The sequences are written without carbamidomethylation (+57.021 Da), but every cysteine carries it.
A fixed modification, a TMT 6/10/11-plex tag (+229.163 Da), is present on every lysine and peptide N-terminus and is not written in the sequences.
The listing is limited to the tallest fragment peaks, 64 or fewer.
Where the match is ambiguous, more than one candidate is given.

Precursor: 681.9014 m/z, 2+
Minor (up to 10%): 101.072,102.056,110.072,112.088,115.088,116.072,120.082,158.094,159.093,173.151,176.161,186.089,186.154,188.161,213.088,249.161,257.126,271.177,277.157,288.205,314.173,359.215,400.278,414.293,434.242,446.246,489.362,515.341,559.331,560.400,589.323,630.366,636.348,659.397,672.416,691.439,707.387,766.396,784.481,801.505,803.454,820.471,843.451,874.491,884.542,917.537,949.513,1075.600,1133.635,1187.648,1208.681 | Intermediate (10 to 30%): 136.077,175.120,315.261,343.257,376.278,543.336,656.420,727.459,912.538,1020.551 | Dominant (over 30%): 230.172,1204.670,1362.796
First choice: IAEIAGQYLR
Est. probability: 55%
Close rivals: LAEIAGQYLR (prob. 40%)
Assigned peaks (first sequence):
ion	m/z
y1	175.120
y2	288.205
y5	636.348
y6	707.387
y7	820.471
y8	949.513
y9	1020.551
b1	343.257
b2	414.293
b3	543.336
b4	656.420
b5	727.459
b6	784.481
b7	912.538
b8	1075.600
y1-NH3	158.094
y2-NH3	271.177
y3-NH3	434.242
a1	315.261
a3	515.341
a7	884.542
precursor	1362.796
internal AGQ	257.126
internal AEI	314.173
Imm-Q	101.072
Imm-E	102.056
Imm-R-NH3	112.088
Imm-Y	136.077
cleaved tag	230.172

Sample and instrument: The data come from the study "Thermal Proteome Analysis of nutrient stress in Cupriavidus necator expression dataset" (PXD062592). This one is from Cupriavidus necator H16. The sample: strain: H16; material: cells. Digestion: trypsin. What were the spectra measured on? Q Exactive. Peaks come from MaxQuant's processed lists, in which most multiply charged fragments are given as 1+.